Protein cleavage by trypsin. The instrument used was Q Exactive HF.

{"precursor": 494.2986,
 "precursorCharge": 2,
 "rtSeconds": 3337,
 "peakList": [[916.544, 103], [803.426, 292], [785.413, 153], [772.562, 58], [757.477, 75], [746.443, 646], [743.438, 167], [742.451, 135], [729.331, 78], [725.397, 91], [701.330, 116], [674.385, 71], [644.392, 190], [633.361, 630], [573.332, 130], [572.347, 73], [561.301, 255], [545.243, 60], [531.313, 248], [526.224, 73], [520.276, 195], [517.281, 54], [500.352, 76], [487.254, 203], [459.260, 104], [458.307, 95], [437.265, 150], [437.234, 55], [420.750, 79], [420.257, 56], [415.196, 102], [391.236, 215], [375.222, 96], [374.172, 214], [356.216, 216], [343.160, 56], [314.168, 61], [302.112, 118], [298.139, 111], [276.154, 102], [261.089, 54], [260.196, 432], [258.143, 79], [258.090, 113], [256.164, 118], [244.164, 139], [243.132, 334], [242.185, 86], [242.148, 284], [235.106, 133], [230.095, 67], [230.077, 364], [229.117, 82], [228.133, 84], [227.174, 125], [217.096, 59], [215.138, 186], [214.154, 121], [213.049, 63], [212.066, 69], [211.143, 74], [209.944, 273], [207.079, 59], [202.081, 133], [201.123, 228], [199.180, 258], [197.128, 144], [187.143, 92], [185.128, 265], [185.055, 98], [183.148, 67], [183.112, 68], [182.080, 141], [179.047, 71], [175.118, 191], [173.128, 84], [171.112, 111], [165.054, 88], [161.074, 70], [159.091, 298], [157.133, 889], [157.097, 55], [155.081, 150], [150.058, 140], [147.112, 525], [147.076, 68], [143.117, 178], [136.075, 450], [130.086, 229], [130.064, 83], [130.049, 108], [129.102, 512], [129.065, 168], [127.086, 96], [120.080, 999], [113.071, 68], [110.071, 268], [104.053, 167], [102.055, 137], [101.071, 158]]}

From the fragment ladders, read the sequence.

Precursor: m/z 494.2986; charge: 2+; neutral mass: 986.583 Da.

y ions: C-terminus first, starting mass water plus a proton (19.018):
y1 147.112: +128.094 = K
y2 260.196: +113.084 = L/I
y3 391.236: +131.040 = M
y4 520.276: +129.040 = E
y5 633.361: +113.085 = L/I
y6 746.443: +113.082 = L/I
y8 916.544: +170.101 = a gap consistent with A + V, or G + L/I
Last y -> MH+ (whole peptide): 71.05 = A

b fragments, read from the N-terminus, starting with one proton (1.007):
b 129.065: +128.058 = a gap consistent with Q, or A + G
b 242.148: +113.083 = L/I

The complement of y 916.544 lies 57.01 from b 129.065: G

Answer: the peptide is AGIILEMIK, with calculated mass 986.583 Da. Caveat: nothing in these steps tells L from I.

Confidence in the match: 99%
What each peak is: y1 at 147.11, y2 at 260.20, y3 at 391.24, y4 at 520.28, y5 at 633.36, y6 at 746.44, y8 at 916.54, b2 at 129.07, b3 at 242.15, y1-H2O at 129.10, y1-NH3 at 130.09, y2-H2O at 242.19, a2 at 101.07, a3 at 214.15, internal ILE at 356.22, internal LEM at 374.17, internal ILEM at 487.25, Imm-E at 102.06, Imm-M at 104.05